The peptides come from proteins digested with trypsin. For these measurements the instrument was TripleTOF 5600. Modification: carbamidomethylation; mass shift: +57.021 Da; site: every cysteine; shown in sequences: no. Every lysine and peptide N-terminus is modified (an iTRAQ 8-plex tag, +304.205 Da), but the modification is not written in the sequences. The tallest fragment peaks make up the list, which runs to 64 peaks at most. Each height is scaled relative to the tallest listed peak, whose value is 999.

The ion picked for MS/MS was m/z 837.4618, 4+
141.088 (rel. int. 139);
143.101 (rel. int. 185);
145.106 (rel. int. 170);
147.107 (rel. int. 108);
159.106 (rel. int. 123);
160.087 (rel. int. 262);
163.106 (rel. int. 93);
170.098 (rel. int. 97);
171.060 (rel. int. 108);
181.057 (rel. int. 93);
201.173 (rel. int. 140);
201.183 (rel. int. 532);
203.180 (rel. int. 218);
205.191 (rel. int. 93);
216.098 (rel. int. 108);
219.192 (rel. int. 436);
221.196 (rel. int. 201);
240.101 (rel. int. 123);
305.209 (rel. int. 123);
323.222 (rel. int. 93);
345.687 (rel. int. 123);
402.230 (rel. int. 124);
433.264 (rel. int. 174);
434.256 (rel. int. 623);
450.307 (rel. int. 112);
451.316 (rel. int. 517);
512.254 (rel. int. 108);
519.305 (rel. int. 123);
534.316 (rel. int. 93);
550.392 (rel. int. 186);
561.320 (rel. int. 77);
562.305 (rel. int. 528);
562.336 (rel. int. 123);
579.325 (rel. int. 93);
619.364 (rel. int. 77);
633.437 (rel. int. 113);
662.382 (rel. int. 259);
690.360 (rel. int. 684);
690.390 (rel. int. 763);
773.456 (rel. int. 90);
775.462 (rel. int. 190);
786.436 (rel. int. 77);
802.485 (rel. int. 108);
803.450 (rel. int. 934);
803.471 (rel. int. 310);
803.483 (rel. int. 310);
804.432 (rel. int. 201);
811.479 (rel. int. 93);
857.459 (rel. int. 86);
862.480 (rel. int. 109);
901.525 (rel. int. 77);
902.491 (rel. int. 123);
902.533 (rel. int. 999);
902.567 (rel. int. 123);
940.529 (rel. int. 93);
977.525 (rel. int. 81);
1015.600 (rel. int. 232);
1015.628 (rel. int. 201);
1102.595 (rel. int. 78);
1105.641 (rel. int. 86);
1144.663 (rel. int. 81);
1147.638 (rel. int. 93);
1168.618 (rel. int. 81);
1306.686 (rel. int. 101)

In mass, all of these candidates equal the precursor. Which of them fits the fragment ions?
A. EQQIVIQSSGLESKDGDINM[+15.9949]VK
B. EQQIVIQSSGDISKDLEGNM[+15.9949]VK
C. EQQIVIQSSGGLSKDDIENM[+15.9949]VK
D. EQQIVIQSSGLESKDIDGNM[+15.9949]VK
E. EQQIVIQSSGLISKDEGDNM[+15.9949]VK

Selected: C, EQQIVIQSSGGLSKDDIENM[+15.9949]VK. b and y ions matched to peaks: 10 for A, 10 for B, 12 for C, 10 for D and 10 for E.

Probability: 0.99
Ions assigned:
y1+: 451.32
y2+: 550.39
y4+: 811.48
y7+: 1168.62
y15++: 1102.60
b1+: 434.26
b2+: 562.31
b3+: 690.36
b4+: 803.45
b5+: 902.53
b6+: 1015.60
b16++: 1147.64
b4-NH3+: 786.44
a2+: 534.32
a3+: 662.38
a4+: 775.46
internal-QS: 216.10